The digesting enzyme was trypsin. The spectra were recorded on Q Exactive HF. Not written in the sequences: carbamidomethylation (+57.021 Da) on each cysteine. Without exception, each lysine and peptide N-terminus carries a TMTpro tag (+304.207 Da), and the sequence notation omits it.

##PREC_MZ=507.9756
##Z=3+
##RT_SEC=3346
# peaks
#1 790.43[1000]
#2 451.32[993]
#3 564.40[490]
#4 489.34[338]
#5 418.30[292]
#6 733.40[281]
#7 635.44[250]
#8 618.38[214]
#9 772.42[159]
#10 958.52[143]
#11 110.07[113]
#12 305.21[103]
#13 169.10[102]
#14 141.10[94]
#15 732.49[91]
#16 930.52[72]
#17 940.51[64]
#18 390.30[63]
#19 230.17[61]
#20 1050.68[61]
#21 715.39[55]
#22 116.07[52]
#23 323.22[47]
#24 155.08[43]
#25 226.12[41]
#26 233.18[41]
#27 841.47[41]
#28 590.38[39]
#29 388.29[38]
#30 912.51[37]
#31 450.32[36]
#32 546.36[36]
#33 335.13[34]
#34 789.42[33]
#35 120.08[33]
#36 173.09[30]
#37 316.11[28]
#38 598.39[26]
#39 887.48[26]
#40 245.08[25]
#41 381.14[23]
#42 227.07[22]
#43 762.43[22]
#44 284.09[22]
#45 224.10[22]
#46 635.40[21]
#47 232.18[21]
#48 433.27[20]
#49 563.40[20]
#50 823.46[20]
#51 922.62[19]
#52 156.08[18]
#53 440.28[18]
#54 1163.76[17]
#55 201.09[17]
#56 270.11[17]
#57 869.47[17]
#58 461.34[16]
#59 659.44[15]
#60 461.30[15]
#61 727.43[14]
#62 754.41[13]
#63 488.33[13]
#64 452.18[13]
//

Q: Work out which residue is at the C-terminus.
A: K (lysine).

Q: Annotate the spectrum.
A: b5+ 790.43 | y1+ 451.32 | y2+ 564.40 | b2+ 489.34 | b1+ 418.30 | b4+ 733.40 | y3+ 635.44 | b3+ 618.38 | b5-H2O+ 772.42 | b7+ 958.52 | tag ion 305.21 | internal PA 169.10 | internal PA-CO 141.10 | y4+ 732.49 | a7+ 930.52 | b7-H2O+ 940.51 | a1+ 390.30 | b4-H2O+ 715.39 | internal GP 155.08 | internal GPA 226.12 | a3+ 590.38 | internal AE-CO 173.09 | internal AED 316.11 | b6+ 887.48 | internal ED 245.08 | internal ED-H2O 227.07 | a5+ 762.43 | internal AE 201.09 | internal DGP 270.11 | b6-H2O+ 869.47 | a2+ 461.34

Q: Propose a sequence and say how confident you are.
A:
* LAEDGPAIK, probability 99%

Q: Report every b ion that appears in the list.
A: b1, b2, b3, b4, b5, b6 and b7.

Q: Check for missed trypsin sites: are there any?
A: No missed cleavages.